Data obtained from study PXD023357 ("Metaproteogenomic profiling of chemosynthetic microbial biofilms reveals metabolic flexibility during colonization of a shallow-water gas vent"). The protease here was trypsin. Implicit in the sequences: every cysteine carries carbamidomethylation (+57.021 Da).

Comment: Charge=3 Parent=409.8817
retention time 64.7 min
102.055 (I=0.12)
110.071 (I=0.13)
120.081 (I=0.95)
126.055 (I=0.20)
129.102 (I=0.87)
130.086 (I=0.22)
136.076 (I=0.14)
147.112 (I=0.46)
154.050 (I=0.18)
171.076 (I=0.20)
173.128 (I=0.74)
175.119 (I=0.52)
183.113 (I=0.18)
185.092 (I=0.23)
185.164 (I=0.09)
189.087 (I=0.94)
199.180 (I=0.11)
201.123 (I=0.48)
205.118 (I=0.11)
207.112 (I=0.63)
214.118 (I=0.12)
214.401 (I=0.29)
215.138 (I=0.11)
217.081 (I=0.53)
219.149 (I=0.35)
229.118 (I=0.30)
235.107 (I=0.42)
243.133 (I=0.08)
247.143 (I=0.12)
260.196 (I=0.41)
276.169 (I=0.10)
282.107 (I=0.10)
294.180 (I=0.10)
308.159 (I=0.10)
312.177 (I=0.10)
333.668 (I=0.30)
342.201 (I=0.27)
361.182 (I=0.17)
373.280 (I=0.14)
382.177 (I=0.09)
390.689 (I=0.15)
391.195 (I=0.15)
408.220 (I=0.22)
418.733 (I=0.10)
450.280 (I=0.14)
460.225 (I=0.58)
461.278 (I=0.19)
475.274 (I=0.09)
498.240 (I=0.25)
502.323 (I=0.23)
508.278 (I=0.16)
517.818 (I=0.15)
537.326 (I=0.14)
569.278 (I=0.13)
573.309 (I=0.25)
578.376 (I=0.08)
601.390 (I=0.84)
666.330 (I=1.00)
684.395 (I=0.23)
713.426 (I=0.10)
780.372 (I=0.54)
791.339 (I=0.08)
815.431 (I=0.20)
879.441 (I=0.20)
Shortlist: {"DPSIMFKPHR": "near certain, 99%"}
PTMs: none
Molecular formula: C55H86N16O14S
Explained intensity: 17%
Cleavages seen: 7 of 9
Neutral mass: 1226.623 Da
Residues whose order the peaks leave open: D1-P2, S3-I4
Peak identities: y(1)+ at 175.119; y(2)+ at 312.177; y(3)++ at 205.118; y(4)+ at 537.326; y(5)+ at 684.395; y(6)+ at 815.431; y(6)++ at 408.220; y(8)++ at 508.278; b(3)-H2O+ at 282.107; a(2)+ at 185.092; imm. H at 110.071; imm. F at 120.081